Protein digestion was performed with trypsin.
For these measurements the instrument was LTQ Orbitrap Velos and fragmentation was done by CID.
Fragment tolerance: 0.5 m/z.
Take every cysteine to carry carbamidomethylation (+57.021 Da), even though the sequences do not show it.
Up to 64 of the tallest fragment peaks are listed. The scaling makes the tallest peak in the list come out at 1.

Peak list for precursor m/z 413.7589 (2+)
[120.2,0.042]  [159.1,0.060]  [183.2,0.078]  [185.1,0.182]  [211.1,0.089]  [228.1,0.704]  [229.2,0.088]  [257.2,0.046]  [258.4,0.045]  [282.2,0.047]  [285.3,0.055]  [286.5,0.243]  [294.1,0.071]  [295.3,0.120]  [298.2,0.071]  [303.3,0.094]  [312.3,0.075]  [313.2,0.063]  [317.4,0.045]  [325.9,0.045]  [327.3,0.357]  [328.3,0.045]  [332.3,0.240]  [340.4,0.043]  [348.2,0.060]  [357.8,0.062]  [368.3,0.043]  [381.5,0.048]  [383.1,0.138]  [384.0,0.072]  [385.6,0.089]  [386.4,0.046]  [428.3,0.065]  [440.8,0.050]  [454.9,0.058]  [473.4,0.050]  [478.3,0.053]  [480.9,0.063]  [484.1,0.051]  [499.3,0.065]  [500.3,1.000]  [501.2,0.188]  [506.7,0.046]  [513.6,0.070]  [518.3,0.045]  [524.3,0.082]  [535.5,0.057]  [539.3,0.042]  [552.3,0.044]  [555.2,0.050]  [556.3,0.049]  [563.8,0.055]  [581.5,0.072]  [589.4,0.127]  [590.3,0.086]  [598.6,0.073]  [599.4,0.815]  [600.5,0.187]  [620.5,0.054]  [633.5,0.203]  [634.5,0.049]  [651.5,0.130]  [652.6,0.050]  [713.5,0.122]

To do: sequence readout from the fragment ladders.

The precursor sits at m/z 413.7589 with charge 2+, so the neutral mass is 825.503 Da.

We read the y series from the C-terminus, starting from water plus a proton (19.018):
y ion 185.1: +166.1 = a stretch that the mass alone does not identify
y ion 286.5: +101.4 = T
y ion 500.3: +213.8 = perhaps D + V, or L/I + T (order unknown)
y ion 599.4: +99.1 = V
y ion 713.5: +114.1 = N
From the end of the y ladder to the whole peptide (MH+): 113.0 = L/I

b series, N-terminal residue first, counted from a proton (1.007):
b2 228.1: +227.1 = perhaps A + R, or K/Q + V, or L/I + N (order unknown)
b3 327.3: +99.2 = V
b4 428.3: +101.0 = T
What is left from the last b ion to MH+ less water: 380.2 = a stretch that the mass alone does not identify

Given the precursor mass, the b ion at 428.3 and the y ion at 286.5 break bonds that are 112.7 apart: L/I

Partial sequence: LNVTLT<gap 166.1>. Any L could be I.

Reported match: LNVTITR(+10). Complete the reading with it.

166.1 = R(+10) (calculated 166.109)
The whole peptide comes to 825.495 Da, against 825.503 measured.

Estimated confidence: 0.99
Interpreted peaks:
- y1 +R(+10), 185.1
- y2 +T, 286.5
- y4 +TI, 500.3
- y5 +V, 599.4
- y6 +N, 713.5
- b2 +LN, 228.1
- b3 +V, 327.3
- b4 +T, 428.3
- y5-H2O, 581.5
- b2-NH3, 211.1
- b5-NH3, 524.3
- y4 iso1, 501.2
- y5 iso1, 600.5